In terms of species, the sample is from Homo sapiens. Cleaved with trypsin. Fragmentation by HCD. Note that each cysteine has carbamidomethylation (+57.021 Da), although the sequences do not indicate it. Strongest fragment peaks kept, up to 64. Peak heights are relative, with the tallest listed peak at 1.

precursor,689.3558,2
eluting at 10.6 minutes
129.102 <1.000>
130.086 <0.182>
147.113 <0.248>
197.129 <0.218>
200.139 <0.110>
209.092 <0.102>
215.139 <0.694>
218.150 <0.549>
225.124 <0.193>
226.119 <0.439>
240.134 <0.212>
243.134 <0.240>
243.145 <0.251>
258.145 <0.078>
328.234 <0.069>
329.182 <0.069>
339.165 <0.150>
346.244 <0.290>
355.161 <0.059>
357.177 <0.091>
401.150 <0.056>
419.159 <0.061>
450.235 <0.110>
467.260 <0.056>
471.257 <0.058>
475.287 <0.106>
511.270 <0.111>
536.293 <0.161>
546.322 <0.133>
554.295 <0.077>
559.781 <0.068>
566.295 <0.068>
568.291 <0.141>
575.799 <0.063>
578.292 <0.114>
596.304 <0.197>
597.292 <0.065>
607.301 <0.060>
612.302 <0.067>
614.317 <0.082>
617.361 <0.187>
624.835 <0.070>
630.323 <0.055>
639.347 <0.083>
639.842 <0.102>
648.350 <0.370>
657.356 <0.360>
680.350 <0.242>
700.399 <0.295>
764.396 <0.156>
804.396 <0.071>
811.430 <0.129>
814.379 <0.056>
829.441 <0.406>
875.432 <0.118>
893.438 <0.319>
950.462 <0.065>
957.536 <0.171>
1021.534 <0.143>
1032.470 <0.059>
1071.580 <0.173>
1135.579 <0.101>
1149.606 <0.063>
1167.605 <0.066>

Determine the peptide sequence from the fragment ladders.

For precursor m/z 689.3558 and charge 2+: neutral mass 1376.697 Da.

y fragments, read from the C-terminus, starting with one water and one proton (19.018):
y1 147.113: +128.095 = K
y2 218.150: +71.037 = A
y3 346.244: +128.094 = K
y4 475.287: +129.043 = E
y5 546.322: +71.035 = A
y6 617.361: +71.039 = A
y7 764.396: +147.035 = M(+15.99)
y8 893.438: +129.042 = E
y9 1021.534: +128.096 = K
y10 1135.579: +114.045 = N
Remaining mass between the last y ion and MH+: 242.13 = a mass that would fit E + L/I, or K + N

b series, read from the N-terminus, beginning at a proton (1.007):
b2 243.134: +242.127 = a mass that would fit E + L/I, or K + N
b3 357.177: +114.043 = N
b5 614.317: +257.140 = a mass that would fit E + K, or R + T
b 1032.470: +418.153 = an unassigned stretch
What is left from the last b ion to MH+ less water: 327.22 = an unassigned stretch

The steps fix {242.127}NKEM[+15.9949]AAEKAK, where a mass stands for residues that they leave open.

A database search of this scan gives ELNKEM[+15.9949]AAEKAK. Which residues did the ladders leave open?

242.127 Da is EL, whose residues add up to 242.127.
Peptide mass: 1376.697 Da (calculated).

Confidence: confident
Peak labels: 129.102 is y1-H2O, 215.139 is a2, 218.150 is y2, 829.441 is y8-CH4SO, 657.356 is prec-CH4SO++, 893.438 is y8, 700.399 is y7-CH4SO, 346.244 is y3, 243.145 is NK internal, 147.113 is y1, 680.350 is prec-H2O++, 243.134 is b2, 240.134 is KE-H2O internal, 596.304 is b5-H2O, 225.124 is b2-H2O, 617.361 is y6, 130.086 is y1-NH3, 1071.580 is y10-CH4SO, 957.536 is y9-CH4SO, 536.293 is y10-CH4SO++, 764.396 is y7, 339.165 is b3-H2O, 1021.534 is y9, 568.291 is y10++, 546.322 is y5, 875.432 is y8-H2O, 511.270 is y9++, 200.139 is y2-H2O, 475.287 is y4, 1135.579 is y10, 357.177 is b3, 614.317 is b5, 258.145 is KE internal, 624.835 is y11++, 328.234 is y3-H2O, 329.182 is a3, 559.781 is y10-NH3++, 1167.605 is b11-CH4SO, 597.292 is b5-NH3, 419.159 is EM[+15.9949]AA internal, 607.301 is b11-H2O++, 1032.470 is b9, 467.260 is b4-H2O, 814.379 is b7-H2O